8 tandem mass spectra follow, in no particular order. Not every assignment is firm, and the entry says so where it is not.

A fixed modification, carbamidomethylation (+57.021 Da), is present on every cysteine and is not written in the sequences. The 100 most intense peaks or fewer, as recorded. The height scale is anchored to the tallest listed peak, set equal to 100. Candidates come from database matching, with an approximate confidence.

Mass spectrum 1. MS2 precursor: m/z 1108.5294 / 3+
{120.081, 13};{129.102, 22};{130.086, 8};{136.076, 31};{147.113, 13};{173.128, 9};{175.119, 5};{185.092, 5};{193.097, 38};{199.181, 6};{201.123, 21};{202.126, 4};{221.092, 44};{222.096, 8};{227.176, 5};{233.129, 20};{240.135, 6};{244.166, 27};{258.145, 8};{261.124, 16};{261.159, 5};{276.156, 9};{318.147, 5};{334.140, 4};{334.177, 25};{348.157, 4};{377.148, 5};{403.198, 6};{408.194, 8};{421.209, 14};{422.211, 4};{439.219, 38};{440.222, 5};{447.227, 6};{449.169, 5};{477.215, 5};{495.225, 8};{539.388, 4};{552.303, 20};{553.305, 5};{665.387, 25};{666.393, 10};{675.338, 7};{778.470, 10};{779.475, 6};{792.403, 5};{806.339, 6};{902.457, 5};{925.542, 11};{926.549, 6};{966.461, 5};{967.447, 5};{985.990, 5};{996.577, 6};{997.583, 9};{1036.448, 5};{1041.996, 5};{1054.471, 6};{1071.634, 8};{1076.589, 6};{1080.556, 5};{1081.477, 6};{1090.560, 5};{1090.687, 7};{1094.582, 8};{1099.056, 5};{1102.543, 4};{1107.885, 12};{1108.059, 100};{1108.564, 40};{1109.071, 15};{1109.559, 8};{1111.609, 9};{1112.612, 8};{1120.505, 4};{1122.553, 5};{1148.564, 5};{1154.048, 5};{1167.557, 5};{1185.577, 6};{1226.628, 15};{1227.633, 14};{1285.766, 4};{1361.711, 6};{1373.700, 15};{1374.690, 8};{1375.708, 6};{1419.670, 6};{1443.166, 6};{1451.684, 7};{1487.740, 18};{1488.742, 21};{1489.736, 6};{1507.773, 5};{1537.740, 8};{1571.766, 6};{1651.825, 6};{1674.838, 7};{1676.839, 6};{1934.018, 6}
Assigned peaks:
147.11,y1 +K
276.16,y2 +E
439.22,y3 +Y
552.30,y4 +I
665.39,y5 +L
778.47,y6 +I
925.54,y7 +F
996.58,y8 +A
1111.61,y9 +D
1226.63,y10 +D
1373.70,y11 +F
1674.84,y14 +SVN[Deamidated]
1154.05,y19(2+)
1451.68,y24(2+)
221.09,b2 +GY
334.18,b3 +L
421.21,b4 +S
129.10,y1-H2O
130.09,y1-NH3
258.15,y2-H2O
1094.58,y9-NH3
1419.67,y24-CH4SO(2+)
1443.17,y24-NH3(2+)
403.20,b4-H2O
193.10,a2
173.13,int(LS-CO)
185.09,int(SP)
199.18,int(IL-CO)
201.12,int(LS)
227.18,int(IL)
233.13,int(PY-CO)
261.12,int(PY)
261.16,int(FI)
334.14,int(M[Oxidation]SV)
348.16,int(SPY)
408.19,int(PYF)
447.23,int(DAFI)
449.17,int(M[Oxidation]SVN[Deamidated])
495.23,int(SPYF)
120.08,imm(F)
136.08,imm(Y)
202.13,int(LS) 13C
222.10,b2 13C
422.21,b4 13C
440.22,y3 13C
553.31,y4 13C
666.39,y5 13C
779.48,y6 13C
926.55,y7 13C
997.58,y8 13C
1112.61,y9 13C
1227.63,y10 13C
1374.69,y11 13C
1375.71,y11 13C2
Call: GYLSPYFSTNKENM[Oxidation]SVN[Deamidated]FDDAFILIYEK at M+1 - leaning; else GYLSPYFSTNKEN[Deamidated]M[Oxidation]SVNFDDAFILIYEK at M+1 - doubtful

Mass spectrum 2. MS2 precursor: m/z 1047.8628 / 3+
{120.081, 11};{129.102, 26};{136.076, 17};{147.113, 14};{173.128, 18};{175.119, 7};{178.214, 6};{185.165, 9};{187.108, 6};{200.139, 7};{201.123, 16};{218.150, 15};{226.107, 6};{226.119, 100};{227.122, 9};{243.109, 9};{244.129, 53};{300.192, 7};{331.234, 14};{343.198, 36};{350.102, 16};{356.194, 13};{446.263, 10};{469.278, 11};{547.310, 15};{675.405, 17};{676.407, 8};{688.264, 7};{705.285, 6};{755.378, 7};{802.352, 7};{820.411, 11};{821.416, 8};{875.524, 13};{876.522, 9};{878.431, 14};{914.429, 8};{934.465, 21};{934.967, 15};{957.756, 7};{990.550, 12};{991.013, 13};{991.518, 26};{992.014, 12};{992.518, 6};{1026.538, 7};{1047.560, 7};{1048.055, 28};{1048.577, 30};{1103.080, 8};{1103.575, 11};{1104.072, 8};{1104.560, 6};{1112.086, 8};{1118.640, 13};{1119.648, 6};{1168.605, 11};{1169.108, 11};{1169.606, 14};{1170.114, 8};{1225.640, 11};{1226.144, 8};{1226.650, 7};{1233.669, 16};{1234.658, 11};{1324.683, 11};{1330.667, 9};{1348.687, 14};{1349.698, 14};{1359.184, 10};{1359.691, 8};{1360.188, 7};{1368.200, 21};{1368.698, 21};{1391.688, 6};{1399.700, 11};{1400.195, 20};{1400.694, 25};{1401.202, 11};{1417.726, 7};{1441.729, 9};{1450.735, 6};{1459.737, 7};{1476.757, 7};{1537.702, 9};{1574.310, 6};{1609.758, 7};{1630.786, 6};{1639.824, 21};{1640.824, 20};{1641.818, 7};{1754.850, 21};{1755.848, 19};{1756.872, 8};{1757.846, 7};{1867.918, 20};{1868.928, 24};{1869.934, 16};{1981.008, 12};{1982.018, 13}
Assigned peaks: nothing assigned
Call: none found

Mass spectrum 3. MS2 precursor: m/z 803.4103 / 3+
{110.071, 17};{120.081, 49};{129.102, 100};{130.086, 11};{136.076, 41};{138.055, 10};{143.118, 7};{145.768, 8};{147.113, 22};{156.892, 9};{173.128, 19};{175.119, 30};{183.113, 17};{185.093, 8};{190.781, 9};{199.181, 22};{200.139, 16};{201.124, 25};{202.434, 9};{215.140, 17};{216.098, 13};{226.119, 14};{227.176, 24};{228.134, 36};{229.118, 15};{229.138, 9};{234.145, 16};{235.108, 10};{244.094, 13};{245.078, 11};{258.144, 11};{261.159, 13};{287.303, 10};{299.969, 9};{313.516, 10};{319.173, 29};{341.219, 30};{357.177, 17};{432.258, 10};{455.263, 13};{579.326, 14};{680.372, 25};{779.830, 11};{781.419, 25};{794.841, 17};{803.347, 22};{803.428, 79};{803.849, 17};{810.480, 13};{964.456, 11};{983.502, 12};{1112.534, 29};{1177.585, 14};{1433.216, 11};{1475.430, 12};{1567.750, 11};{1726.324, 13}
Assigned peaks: nothing assigned
Call: not identified

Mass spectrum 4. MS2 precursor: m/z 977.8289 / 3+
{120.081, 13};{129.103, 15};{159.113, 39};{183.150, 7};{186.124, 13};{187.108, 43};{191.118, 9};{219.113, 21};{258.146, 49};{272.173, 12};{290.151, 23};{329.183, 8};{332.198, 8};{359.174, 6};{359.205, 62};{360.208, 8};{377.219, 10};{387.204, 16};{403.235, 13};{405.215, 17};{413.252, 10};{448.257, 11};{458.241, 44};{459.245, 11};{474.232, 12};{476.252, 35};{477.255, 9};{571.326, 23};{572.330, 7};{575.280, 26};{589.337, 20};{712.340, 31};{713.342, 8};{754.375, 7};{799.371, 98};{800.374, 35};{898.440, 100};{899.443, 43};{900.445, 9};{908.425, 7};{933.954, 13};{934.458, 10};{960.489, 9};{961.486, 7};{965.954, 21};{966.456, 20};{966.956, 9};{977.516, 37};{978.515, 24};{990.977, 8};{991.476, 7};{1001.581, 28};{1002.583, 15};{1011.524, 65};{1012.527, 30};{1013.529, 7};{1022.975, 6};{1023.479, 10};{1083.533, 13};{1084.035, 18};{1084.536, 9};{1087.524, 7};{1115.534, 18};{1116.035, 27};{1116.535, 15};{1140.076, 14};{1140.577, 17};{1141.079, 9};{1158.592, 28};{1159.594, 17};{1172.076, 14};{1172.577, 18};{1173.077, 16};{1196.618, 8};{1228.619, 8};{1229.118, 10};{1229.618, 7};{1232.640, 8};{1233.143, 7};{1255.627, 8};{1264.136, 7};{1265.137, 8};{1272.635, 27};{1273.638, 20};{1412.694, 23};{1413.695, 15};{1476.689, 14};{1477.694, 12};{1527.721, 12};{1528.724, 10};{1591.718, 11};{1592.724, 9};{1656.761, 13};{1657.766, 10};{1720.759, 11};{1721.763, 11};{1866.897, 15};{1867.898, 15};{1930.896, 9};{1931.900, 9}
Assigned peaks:
272.17,y2 +PR
359.21,y3 +S
474.23,y4 +D
575.28,y5 +T
712.34,y6 +H
799.37,y7 +S
898.44,y8 +V
1011.52,y9 +I
1158.59,y10 +F
1272.64,y11 +N
1476.69,y13 +GM[Oxidation]
1591.72,y14 +D
1720.76,y15 +E
1930.90,y17 +PI
965.95,y17(2+)
1022.98,y18(2+) +N
1115.53,y20(2+) +GK
1172.08,y21(2+) +I
1228.62,y22(2+) +I
1264.14,y23(2+) +A
187.11,b2 +SV
258.15,b3 +A
405.22,b4 +F
476.25,b5 +A
589.34,b6 +I
1001.58,b10
1412.69,y13-CH4SO
1527.72,y14-CH4SO
1656.76,y15-CH4SO
908.43,y16-H2O(2+)
1866.90,y17-CH4SO
933.95,y17-CH4SO(2+)
990.98,y18-CH4SO(2+)
1083.53,y20-CH4SO(2+)
1140.08,y21-CH4SO(2+)
1196.62,y22-CH4SO(2+)
387.20,b4-H2O
458.24,b5-H2O
571.33,b6-H2O
159.11,a2
377.22,a4
448.26,a5
186.12,int(GK)
191.12,int(AF-CO)
219.11,int(AF)
290.15,int(AFA)
332.20,int(FAI)
403.24,int(AFAI)
413.25,int(IGKN)
120.08,imm(F)
360.21,y3 13C
459.25,b5-H2O 13C
477.26,b5 13C
572.33,b6-H2O 13C
713.34,y6 13C
800.37,y7 13C
899.44,y8 13C
900.45,y8 13C2
934.46,y17-CH4SO(2+) 13C
966.46,y17(2+) 13C
966.96,y17(2+) 13C2
991.48,y18-CH4SO(2+) 13C
1002.58,b10 13C
1012.53,y9 13C
1013.53,y9 13C2
1023.48,y18(2+) 13C
1084.04,y20-CH4SO(2+) 13C
1084.54,y20-CH4SO(2+) 13C2
1116.04,y20(2+) 13C
1116.54,y20(2+) 13C2
1140.58,y21-CH4SO(2+) 13C
1141.08,y21-CH4SO(2+) 13C2
1159.59,y10 13C
1172.58,y21(2+) 13C
1173.08,y21(2+) 13C2
1229.12,y22(2+) 13C
1229.62,y22(2+) 13C2
1273.64,y11 13C
1413.70,y13-CH4SO 13C
1477.69,y13 13C
1528.72,y14-CH4SO 13C
1592.72,y14 13C
1657.77,y15-CH4SO 13C
1721.76,y15 13C
1867.90,y17-CH4SO 13C
1931.90,y17 13C
Call: SVAFAIIGKNPIEDGM[Oxidation]NFIVSHTDSPR - confident
Order taken from the database: S1-V2, G8-K9, P11-I12, G15-M16, P26-R27

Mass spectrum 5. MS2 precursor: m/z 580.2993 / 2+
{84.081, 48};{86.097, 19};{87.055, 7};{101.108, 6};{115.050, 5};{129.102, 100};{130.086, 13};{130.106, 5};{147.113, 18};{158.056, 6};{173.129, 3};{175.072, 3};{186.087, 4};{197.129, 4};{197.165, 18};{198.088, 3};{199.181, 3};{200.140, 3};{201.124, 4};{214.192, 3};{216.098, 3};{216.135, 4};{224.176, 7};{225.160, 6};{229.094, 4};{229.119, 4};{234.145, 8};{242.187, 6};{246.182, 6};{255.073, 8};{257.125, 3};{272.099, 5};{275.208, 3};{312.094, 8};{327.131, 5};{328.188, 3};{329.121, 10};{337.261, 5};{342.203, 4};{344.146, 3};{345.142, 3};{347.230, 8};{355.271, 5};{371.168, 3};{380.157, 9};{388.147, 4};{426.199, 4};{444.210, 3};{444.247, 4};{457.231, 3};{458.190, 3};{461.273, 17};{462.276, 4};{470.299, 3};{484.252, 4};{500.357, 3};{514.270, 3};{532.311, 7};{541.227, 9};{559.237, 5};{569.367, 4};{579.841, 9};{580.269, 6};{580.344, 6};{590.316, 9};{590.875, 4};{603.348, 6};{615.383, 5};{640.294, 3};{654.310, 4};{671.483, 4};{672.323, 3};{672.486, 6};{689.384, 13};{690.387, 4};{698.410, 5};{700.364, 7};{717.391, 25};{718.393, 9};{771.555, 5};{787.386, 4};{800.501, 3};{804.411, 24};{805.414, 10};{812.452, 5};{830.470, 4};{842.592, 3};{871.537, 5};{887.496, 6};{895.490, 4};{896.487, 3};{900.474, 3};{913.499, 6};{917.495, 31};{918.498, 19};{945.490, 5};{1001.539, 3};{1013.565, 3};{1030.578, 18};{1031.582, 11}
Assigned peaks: nothing assigned
Call: no peptide assigned

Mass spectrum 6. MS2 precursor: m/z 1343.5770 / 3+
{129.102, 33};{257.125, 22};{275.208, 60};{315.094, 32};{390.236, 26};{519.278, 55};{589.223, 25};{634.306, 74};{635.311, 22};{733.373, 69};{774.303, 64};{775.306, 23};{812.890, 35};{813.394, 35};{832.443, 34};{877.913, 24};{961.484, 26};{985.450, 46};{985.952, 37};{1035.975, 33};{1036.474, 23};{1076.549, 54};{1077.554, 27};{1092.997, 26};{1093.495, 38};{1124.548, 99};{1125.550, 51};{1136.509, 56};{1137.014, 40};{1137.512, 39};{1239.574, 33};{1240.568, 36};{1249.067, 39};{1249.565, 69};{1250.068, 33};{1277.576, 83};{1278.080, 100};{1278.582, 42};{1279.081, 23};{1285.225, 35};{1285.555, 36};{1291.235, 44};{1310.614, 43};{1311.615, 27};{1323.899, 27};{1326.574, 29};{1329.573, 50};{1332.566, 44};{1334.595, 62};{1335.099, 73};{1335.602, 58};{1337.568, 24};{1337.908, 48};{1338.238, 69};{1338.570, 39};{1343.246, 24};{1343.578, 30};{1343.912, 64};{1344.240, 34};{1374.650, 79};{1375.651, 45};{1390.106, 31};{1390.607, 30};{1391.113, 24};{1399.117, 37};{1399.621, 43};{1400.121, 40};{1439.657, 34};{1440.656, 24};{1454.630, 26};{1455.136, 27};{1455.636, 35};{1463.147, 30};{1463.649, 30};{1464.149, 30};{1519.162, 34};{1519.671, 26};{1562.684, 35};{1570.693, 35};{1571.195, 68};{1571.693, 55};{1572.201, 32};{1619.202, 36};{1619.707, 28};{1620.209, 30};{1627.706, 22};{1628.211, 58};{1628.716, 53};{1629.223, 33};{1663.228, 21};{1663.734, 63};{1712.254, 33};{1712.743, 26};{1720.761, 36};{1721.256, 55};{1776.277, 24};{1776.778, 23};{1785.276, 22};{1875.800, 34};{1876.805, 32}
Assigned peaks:
275.21,y2 +KK
390.24,y3 +D
519.28,y4 +E
634.31,y5 +D
733.37,y6 +V
832.44,y7 +V
961.48,y8 +E
1124.55,y9 +Y
1239.57,y10 +D
1310.61,y11 +A
1439.66,y12 +E
812.89,y14(2+) +GK
985.45,y17(2+) +SEE
1035.98,y18(2+) +T
1093.00,y19(2+) +N
1136.51,y20(2+) +S
1249.07,y22(2+) +PQ
1277.58,y23(2+) +G
1334.60,y24(2+) +N
1399.12,y25(2+) +E
1463.15,y26(2+) +Q
1570.69,y28(2+) +SQ
1627.71,y29(2+) +N
1663.23,y30(2+) +A
1720.76,y31(2+) +N[Deamidated]
129.10,y1-H2O
1390.11,y25-H2O(2+)
1454.63,y26-NH3(2+)
1619.20,y29-NH3(2+)
1776.28,y32-NH3(2+)
1343.25,prec(3+)
257.13,int(QQ)
635.31,y5 13C
813.39,y14(2+) 13C
985.95,y17(2+) 13C
1036.47,y18(2+) 13C
1093.50,y19(2+) 13C
1125.55,y9 13C
1137.01,y20(2+) 13C
1137.51,y20(2+) 13C2
1240.57,y10 13C
1249.57,y22(2+) 13C
1250.07,y22(2+) 13C2
1278.08,y23(2+) 13C
1278.58,y23(2+) 13C2
1279.08,y23(2+) 13C3
1311.62,y11 13C
1335.10,y24(2+) 13C
1335.60,y24(2+) 13C2
1343.58,prec(3+) 13C
1343.91,prec(3+) 13C2
1344.24,prec(3+) 13C3
1390.61,y25-H2O(2+) 13C
1391.11,y25-H2O(2+) 13C2
1399.62,y25(2+) 13C
1400.12,y25(2+) 13C2
1440.66,y12 13C
1455.14,y26-NH3(2+) 13C
1455.64,y26-NH3(2+) 13C2
1463.65,y26(2+) 13C
1464.15,y26(2+) 13C2
1571.20,y28(2+) 13C
1571.69,y28(2+) 13C2
1572.20,y28(2+) 13C3
1619.71,y29-NH3(2+) 13C
1620.21,y29-NH3(2+) 13C2
1628.21,y29(2+) 13C
1628.72,y29(2+) 13C2
1629.22,y29(2+) 13C3
1663.73,y30(2+) 13C
1721.26,y31(2+) 13C
1776.78,y32-NH3(2+) 13C
Call: [Acetyl]-DSSQQN[Deamidated]ANSQQENGPQSNTSEEGKEADYEVVDEDKK at M+1 - leaning; else [Acetyl]-DSSQ[Deamidated]QNAN[Deamidated]SQQENGPQSNTSEEGKEADYEVVDEDKK - doubtful

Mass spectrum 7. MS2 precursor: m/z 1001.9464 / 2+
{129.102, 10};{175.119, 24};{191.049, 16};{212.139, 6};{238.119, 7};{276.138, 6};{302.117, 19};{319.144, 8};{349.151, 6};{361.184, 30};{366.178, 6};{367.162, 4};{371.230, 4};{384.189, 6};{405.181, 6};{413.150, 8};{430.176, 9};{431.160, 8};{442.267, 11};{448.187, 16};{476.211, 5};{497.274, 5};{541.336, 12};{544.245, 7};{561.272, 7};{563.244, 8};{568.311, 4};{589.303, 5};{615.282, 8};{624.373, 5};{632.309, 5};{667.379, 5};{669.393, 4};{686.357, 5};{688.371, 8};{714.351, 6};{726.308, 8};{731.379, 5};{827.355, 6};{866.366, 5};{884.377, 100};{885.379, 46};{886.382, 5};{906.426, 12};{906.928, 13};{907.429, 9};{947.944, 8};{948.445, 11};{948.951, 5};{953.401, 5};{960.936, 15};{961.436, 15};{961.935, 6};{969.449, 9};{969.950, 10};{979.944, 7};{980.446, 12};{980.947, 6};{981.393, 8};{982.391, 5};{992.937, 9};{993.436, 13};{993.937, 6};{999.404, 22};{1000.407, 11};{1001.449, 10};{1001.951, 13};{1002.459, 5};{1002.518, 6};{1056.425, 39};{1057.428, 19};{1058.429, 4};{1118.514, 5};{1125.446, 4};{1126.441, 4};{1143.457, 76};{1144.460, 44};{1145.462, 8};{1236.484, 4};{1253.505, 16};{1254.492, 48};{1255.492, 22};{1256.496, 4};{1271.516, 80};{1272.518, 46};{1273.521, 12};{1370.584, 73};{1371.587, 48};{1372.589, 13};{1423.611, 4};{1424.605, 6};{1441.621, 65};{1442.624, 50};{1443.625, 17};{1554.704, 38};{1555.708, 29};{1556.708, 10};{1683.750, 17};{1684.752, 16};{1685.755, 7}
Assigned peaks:
175.12,y1 +R
361.18,y3 +AD
476.21,y4 +D
563.24,y5 +S
726.31,y6 +Y
827.36,y7 +T
884.38,y8 +G
999.40,y9 +N[Deamidated]
1056.43,y10 +G
1143.46,y11 +S
1271.52,y12 +Q
1370.58,y13 +V
1441.62,y14 +A
1554.70,y15 +L
1683.75,y16 +E
906.43,y17(2+) +K
866.37,y8-H2O
981.39,y9-H2O
1125.45,y11-H2O
1253.51,y12-H2O
1254.49,y12-NH3
1423.61,y14-H2O
1424.61,y14-NH3
371.23,int(KEL)
442.27,int(KELA)
885.38,y8 13C
886.38,y8 13C2
906.93,y17(2+) 13C
907.43,y17(2+) 13C2
982.39,y9-H2O 13C
1000.41,y9 13C
1057.43,y10 13C
1058.43,y10 13C2
1126.44,y11-H2O 13C
1144.46,y11 13C
1145.46,y11 13C2
1255.49,y12-NH3 13C
1256.50,y12-NH3 13C2
1272.52,y12 13C
1273.52,y12 13C2
1371.59,y13 13C
1372.59,y13 13C2
1442.62,y14 13C
1443.63,y14 13C2
1555.71,y15 13C
1556.71,y15 13C2
1684.75,y16 13C
1685.76,y16 13C2
Call: [Acetyl]-M[Oxidation]KELAVQSGN[Deamidated]GTYSDADR at M+2 - confident
Order taken from the database: A16-D17

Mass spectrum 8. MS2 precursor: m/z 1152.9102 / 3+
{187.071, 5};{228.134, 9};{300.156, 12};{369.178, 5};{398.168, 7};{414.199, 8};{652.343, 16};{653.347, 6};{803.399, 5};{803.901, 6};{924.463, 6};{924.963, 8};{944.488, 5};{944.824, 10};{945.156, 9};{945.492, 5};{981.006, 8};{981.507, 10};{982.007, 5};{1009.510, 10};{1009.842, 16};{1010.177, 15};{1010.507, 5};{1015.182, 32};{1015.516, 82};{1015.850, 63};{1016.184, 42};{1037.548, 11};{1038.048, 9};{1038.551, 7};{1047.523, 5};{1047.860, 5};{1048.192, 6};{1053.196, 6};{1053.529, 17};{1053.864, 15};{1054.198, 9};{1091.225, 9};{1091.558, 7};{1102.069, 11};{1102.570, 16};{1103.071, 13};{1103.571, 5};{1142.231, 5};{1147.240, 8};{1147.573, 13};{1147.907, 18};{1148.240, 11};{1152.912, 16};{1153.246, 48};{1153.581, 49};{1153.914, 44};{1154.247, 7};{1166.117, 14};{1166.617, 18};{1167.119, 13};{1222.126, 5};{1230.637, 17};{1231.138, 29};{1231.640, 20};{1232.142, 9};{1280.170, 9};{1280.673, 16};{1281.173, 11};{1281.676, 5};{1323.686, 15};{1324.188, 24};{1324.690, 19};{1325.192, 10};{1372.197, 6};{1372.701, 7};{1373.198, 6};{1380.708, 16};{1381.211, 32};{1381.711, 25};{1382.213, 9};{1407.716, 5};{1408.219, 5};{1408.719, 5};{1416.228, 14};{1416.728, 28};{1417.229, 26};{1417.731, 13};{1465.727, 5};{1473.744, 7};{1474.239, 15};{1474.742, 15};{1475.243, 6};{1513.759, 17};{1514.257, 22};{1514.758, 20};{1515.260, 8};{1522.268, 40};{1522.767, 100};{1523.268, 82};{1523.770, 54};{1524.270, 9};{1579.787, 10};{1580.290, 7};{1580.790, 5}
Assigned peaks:
652.34,y5
803.40,y13(2+)
924.46,y15(2+) +LE
981.01,y16(2+) +I
1037.55,y17(2+) +I
1102.07,y18(2+) +E
1166.12,y19(2+) +K
1230.64,y20(2+) +E
1280.17,y21(2+) +V
1323.69,y22(2+) +S
1380.71,y23(2+) +N
1416.23,y24(2+) +A
1473.74,y25(2+) +N[Deamidated]
1522.27,y26(2+) +P
1053.20,y27(3+) +N
187.07,b2 +AD
300.16,b3 +L
414.20,b4 +N
1222.13,y20-NH3(2+)
1372.20,y23-NH3(2+)
1407.72,y24-NH3(2+)
1513.76,y26-NH3(2+)
1147.24,prec-NH3(3+)
1152.91,prec(3+)
398.17,int(NPN[Deamidated]A)
653.35,y5 13C
803.90,y13(2+) 13C
924.96,y15(2+) 13C
981.51,y16(2+) 13C
982.01,y16(2+) 13C2
1038.05,y17(2+) 13C
1038.55,y17(2+) 13C2
1053.53,y27(3+) 13C
1053.86,y27(3+) 13C2
1054.20,y27(3+) 13C3
1102.57,y18(2+) 13C
1103.07,y18(2+) 13C2
1103.57,y18(2+) 13C3
1147.57,prec-NH3(3+) 13C
1147.91,prec-NH3(3+) 13C2
1148.24,prec-NH3(3+) 13C3
1153.25,prec(3+) 13C
1153.58,prec(3+) 13C2
1153.91,prec(3+) 13C3
1166.62,y19(2+) 13C
1167.12,y19(2+) 13C2
1231.14,y20(2+) 13C
1231.64,y20(2+) 13C2
1232.14,y20(2+) 13C3
1280.67,y21(2+) 13C
1281.17,y21(2+) 13C2
1281.68,y21(2+) 13C3
1324.19,y22(2+) 13C
1324.69,y22(2+) 13C2
1325.19,y22(2+) 13C3
1372.70,y23-NH3(2+) 13C
1373.20,y23-NH3(2+) 13C2
1381.21,y23(2+) 13C
1381.71,y23(2+) 13C2
1382.21,y23(2+) 13C3
1408.22,y24-NH3(2+) 13C
1408.72,y24-NH3(2+) 13C2
1416.73,y24(2+) 13C
1417.23,y24(2+) 13C2
1417.73,y24(2+) 13C3
1474.24,y25(2+) 13C
1474.74,y25(2+) 13C2
1475.24,y25(2+) 13C3
1514.26,y26-NH3(2+) 13C
1514.76,y26-NH3(2+) 13C2
1515.26,y26-NH3(2+) 13C3
1522.77,y26(2+) 13C
1523.27,y26(2+) 13C2
1523.77,y26(2+) 13C3
Call: ADLNPN[Deamidated]ANSVEKEIILENLHFNRGDINSYR - fairly confident; else ADLNPNAN[Deamidated]SVEKEIILENLHFNRGDINSYR - doubtful
Order taken from the database: A1-D2, L16-E17, N18-D25, I26-R30

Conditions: Origin (species): Borreliella burgdorferi. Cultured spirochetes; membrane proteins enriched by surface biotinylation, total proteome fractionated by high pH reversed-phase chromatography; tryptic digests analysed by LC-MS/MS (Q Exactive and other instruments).